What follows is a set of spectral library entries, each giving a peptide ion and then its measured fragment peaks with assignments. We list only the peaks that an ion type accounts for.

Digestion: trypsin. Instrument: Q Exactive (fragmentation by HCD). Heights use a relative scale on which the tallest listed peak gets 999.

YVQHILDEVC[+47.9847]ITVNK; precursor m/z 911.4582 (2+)
129.1024	181 <y1-H2O>
130.0864	53 <y1-NH3>
136.0757	29 <Imm-Y>
147.1128	118 <y1>
173.1285	47 <int. TV-CO>
201.1235	46 <int. TV>
235.1440	33 <a2>
243.1452	69 <y2-H2O>
244.1292	175 <y2-NH3>
261.1557	999 <y2>
266.1247	23 <int. QH>
315.1661	34 <int. TVN>
360.2242	224 <y3>
379.2092	31 <int. QHI>
391.1974	26 <b3>
461.2720	882 <y4>
500.2619	66 <a4>
528.2568	120 <b4>
574.3564	94 <y5>
613.3462	54 <a5>
641.3406	188 <b5>
725.3490	22 <y6>
754.4243	118 <b6>
869.4509	93 <b7>
998.4945	139 <b8>
1069.5697	34 <a9>
1097.5636	280 <b9>
1248.5568	24 <b10>
Estimated confidence: 90%

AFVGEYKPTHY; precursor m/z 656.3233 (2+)
110.0716	294 <Imm-H>
120.0810	698 <Imm-F>
129.1024	370 <int. VG-CO>
136.0757	139 <Imm-Y>
157.0972	71 <int. VG>
187.0714	46 <int. GE>
191.1178	999 <a2>
219.1128	984 <b2>
286.1398	84 <int. VGE>
292.1653	87 <int. YK>
318.1814	50 <b3>
319.1400	230 <y2>
336.1666	57 <int. PTH>
420.1875	48 <y3>
497.7351	113 <y8++>
499.2298	45 <y4-H2O>
517.2407	462 <y4>
547.2698	139 <y9++>
645.3347	113 <y5>
808.3977	107 <y6>
994.4618	345 <y8>
1093.5312	149 <y9>
Estimated confidence: 99%

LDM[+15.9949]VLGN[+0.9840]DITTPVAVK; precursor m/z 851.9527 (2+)
129.1023	63 <y1-H2O>
147.1127	80 <y1>
169.1334	48 <int. PV-CO>
197.1285	51 <int. PV>
201.1231	46 <a2>
219.1161	204 <int. M[+15.9949]V-CO>
229.1180	78 <b2>
246.1812	74 <y2>
247.1110	117 <int. M[+15.9949]V>
263.0695	280 <int. DM[+15.9949]>
268.1654	121 <int. PVA>
312.1551	87 <b3-CH4SO>
317.2182	171 <y3>
360.1949	87 <int. M[+15.9949]VL>
362.1378	235 <int. DM[+15.9949]V>
367.2335	97 <int. PVAV>
376.1534	935 <b3>
447.2270	260 <a4>
475.2220	397 <b4>
513.3396	665 <y5>
524.3080	86 <b5-CH4SO>
560.3115	143 <a5>
588.3063	80 <b5>
614.3868	135 <y6>
715.4343	160 <y7>
828.5183	140 <y8>
943.5455	131 <y9>
1058.5735	212 <y10>
1115.5946	999 <y11>
1228.6788	512 <y12>
1327.7489	120 <y13>
Estimated confidence: 99%

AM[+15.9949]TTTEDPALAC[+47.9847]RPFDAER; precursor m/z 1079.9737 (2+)
175.1190	194 <y1>
219.0798	149 <b2>
302.1172	38 <b3-H2O>
304.1616	147 <y2>
320.1274	86 <b3>
346.1245	50 <int. TED>
375.1986	444 <y3>
379.1397	45 <int. AC[+47.9847]R>
403.1645	87 <b4-H2O>
490.2257	77 <y4>
504.2121	47 <b5-H2O>
516.2571	43 <int. RPFD>
660.3136	155 <int. PALAC[+47.9847]R>
697.3297	275 <y12++>
716.3363	63 <y6-H2O>
734.3466	999 <y6>
748.2816	57 <b7-H2O>
766.2915	61 <b7>
890.4481	82 <y7>
934.3829	39 <b9>
1041.4424	304 <y8>
1047.4667	51 <b10>
1112.4799	345 <y9>
1118.5048	39 <b11>
1225.5642	200 <y10>
1296.6029	51 <y11>
1375.6465	39 <y12-H2O>
1393.6541	741 <y12>
1508.6797	109 <y13>
1637.7197	45 <y14>
1738.7703	46 <y15>
Estimated confidence: 90%